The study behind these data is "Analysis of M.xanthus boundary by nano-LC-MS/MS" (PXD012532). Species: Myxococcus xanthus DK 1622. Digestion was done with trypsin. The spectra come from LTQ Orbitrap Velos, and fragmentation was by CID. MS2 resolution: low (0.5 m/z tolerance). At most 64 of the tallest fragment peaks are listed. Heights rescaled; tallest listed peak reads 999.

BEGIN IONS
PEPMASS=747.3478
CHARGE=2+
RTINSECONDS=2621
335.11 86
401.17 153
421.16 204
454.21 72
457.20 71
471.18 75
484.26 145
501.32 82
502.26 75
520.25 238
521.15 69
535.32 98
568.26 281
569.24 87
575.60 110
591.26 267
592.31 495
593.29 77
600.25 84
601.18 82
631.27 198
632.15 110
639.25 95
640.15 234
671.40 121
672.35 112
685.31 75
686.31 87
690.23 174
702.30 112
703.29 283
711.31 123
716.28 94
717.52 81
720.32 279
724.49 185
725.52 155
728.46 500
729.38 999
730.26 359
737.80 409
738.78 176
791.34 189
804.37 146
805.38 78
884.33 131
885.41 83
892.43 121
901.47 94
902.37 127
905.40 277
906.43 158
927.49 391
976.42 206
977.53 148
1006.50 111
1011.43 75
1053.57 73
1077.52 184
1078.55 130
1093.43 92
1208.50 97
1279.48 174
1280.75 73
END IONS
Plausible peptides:
1. TLADSNTAQGSLC[Carbamidomethyl]R [90%]
Calculated monoisotopic mass: 1492.6940 Da | Precursor mass error: -8.7 ppm | Intensity explained: 26% | Bonds covered: 10 of 13 | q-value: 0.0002 | Source protein: Metal dependent amidohydrolase (MXAN_0886, Q1DDX6) | Residues: 1505-1518 | Measured neutral mass: 1492.681 Da
Ion assignments: 592.31 -> y5, 703.29 -> b7, 720.32 -> y6, 791.34 -> y7, 1279.48 -> y12, 401.17 -> b4, 884.33 -> b9-H2O, 902.37 -> b9, 892.43 -> y8, 702.30 -> y6-H2O, 1006.50 -> y9, 535.32 -> y4, 1208.50 -> y11, 1093.43 -> y10, 686.31 -> b7-NH3, 335.11 -> y2, 593.29 -> y5 iso1, 471.18 -> b5-NH3, 685.31 -> b7-H2O